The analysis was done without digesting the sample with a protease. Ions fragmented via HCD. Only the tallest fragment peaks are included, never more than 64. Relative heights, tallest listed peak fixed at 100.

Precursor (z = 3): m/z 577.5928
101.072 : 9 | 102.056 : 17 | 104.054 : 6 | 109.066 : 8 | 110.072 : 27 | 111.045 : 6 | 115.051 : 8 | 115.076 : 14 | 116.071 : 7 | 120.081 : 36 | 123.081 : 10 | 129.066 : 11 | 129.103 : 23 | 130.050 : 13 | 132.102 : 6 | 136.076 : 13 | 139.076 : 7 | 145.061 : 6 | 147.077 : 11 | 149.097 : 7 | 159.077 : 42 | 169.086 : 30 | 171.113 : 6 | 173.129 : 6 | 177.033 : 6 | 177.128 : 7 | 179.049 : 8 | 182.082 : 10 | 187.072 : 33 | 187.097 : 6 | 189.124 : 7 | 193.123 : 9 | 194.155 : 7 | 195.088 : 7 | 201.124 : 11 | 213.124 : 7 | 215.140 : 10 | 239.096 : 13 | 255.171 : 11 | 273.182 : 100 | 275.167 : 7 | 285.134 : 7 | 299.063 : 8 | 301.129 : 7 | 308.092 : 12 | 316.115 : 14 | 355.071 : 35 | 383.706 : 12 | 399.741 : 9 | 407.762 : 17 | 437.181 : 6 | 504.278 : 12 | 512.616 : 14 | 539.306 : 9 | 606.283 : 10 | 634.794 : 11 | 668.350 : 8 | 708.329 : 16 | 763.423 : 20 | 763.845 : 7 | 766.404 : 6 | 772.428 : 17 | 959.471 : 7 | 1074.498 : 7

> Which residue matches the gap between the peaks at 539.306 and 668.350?
Difference 129.044, in line with glutamate (E) (residue mass 129.043).

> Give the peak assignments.
y1 (147.077), y4 (539.306), y5 (668.350), y8 (959.471), y9 (1074.498), y10^2 (606.283), y11^2 (634.794), y12^2 (708.329), b2 (187.072), b3 (316.115), y1-H2O (129.066), y1-NH3 (130.050), y13-H2O^2 (763.845), a2 (159.077), imm. Q (101.072), imm. E (102.056), imm. H (110.072), imm. F (120.081)

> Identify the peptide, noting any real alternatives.
1. DAEFGHDSGFEVRHQ (confidence 0.99)

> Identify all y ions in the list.
y1, y4, y5, y8, y9, y10, y11 and y12.

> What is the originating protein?
Amyloid-beta precursor protein (App, P12023), residues 672 to 686.

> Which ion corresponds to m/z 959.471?
The annotation at m/z 959.471 is y8, which stands for the last 8 residues (SGFEVRHQ), charge 1+.